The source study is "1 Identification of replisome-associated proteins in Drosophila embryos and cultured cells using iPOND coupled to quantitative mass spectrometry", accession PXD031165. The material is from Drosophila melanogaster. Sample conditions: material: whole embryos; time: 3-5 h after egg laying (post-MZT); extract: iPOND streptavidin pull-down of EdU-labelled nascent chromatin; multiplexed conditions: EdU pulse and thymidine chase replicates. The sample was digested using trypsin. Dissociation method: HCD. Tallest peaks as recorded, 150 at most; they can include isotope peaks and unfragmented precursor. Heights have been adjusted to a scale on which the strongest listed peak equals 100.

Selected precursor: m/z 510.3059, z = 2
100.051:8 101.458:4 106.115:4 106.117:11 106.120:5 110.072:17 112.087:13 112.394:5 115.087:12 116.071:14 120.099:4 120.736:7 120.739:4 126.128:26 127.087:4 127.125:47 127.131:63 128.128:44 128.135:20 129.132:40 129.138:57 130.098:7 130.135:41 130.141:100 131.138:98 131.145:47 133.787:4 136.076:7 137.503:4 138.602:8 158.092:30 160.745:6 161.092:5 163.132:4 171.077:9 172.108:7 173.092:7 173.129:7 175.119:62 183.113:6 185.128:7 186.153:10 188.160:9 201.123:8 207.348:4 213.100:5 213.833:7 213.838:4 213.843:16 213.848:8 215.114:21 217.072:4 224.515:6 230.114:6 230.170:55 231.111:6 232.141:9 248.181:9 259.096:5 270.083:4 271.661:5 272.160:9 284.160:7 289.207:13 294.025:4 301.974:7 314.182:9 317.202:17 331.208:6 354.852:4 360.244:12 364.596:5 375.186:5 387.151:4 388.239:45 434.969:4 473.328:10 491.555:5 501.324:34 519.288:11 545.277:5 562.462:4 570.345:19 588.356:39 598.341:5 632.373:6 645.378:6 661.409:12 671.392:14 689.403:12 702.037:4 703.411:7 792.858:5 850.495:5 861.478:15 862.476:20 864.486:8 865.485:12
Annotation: 130.141 [tag reporter], 131.138 [tag reporter], 127.131 [tag reporter], 175.119 [y1], 129.138 [tag reporter], 230.170 [tag ion], 127.125 [tag reporter], 131.145 [tag reporter], 388.239 [b2], 128.128 [tag reporter], 130.135 [tag reporter], 129.132 [tag reporter], 588.356 [b4], 501.324 [b3], 158.092 [y1-NH3], 126.128 [tag reporter], 215.114 [y2-NH3], 128.135 [tag reporter], 570.345 [b4-H2O], 317.202 [b1], 671.392 [b5-H2O], 289.207 [a1], 112.087 [R-NH3 immonium], 661.409 [a5], 689.403 [b5], 360.244 [a2], 519.288 [y5], 473.328 [a3], 314.182 [y3-NH3], 272.160 [int(AIS)], 232.141 [y2], 201.123 [int(IS)], 703.411 [y7], 173.129 [int(IS-CO)], 185.128 [int(AI)], 183.113 [int(IS-H2O)], 331.208 [y3], 632.373 [y6]
Best hit: [TMT6plex]-SAISTVGR (0.99)
Mods: a TMT 6/10/11-plex tag on the N-terminus; Formula: C40[13C]4H79N12[15N]O14; Calculated mass: 1018.5974 Da; Mass error: -0.1 ppm; Bonds covered: 7 of 7; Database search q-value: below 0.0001; Taxon: Drosophila melanogaster; Precursor neutral mass: 1018.597 Da